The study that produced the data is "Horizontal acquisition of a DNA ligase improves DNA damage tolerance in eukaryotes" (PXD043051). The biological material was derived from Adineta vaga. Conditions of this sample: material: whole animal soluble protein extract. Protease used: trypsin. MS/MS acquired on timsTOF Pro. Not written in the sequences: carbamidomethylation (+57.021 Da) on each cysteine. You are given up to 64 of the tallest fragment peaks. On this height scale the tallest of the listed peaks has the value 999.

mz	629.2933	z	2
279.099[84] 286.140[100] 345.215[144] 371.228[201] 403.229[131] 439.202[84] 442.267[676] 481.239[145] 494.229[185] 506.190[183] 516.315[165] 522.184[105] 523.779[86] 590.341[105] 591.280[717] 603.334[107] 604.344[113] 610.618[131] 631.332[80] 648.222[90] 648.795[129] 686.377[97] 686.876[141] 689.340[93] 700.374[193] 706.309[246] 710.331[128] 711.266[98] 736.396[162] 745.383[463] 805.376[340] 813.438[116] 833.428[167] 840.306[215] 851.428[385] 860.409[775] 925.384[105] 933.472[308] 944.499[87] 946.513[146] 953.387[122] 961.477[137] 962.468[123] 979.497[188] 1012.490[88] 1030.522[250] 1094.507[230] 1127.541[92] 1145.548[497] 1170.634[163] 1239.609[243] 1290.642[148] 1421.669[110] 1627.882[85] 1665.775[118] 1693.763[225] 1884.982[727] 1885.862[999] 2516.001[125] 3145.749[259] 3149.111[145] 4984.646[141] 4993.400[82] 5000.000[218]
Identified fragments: 345.215 = y3 +PTK; 442.267 = y4 +P; 736.396 = y6 +FF; 851.428 = y7 +D; 979.497 = y8 +Q; 1094.507 = y9 +D; 279.099 = b2 +YD; 522.184 = b4 +QD; 833.428 = y7-H2O; 961.477 = y8-H2O; 962.468 = y8-NH3; 481.239 = y8-H2O(2+)
Proposed peptides:
#1 YDQDFFPPTK 99%
PTMs: none | Bonds covered: 6 of 9 | Neutral mass: 1256.572 Da | Residues the ladder does not order: P8-K10